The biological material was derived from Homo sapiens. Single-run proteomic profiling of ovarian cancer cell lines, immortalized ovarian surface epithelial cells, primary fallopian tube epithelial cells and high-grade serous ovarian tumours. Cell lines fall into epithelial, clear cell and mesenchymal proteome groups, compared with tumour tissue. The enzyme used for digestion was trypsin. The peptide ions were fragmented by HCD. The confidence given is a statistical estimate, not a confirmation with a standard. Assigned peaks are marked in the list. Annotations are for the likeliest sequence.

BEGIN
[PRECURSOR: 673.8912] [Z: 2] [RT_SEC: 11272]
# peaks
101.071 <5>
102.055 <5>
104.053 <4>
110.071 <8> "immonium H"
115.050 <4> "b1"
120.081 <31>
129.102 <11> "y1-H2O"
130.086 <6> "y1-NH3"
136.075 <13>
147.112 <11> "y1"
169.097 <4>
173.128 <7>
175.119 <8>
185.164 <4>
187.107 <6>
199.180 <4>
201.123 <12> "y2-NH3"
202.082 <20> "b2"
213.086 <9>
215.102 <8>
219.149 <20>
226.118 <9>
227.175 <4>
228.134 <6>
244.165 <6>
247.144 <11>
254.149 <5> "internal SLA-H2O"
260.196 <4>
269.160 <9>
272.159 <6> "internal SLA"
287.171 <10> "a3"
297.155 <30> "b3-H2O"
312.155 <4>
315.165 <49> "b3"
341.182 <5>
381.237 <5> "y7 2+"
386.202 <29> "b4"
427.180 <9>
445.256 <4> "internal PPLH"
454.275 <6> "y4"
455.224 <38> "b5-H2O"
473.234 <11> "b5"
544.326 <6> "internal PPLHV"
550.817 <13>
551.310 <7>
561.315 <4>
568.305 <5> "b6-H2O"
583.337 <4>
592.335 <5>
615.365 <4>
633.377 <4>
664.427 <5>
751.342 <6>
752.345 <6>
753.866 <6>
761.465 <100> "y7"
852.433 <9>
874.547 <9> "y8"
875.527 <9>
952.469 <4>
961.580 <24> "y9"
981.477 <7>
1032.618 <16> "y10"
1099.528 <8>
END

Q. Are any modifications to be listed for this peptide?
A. Yes, namely carbamylation on the N-terminus.

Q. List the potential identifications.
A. {"[+43.0058]-ASLASLPPLHVAK": "99%"}

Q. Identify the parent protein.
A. Dynactin subunit 1 (DCTN1, Q14203), residues 1121 to 1133.

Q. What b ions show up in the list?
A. b1, b2, b3, b4 and b5.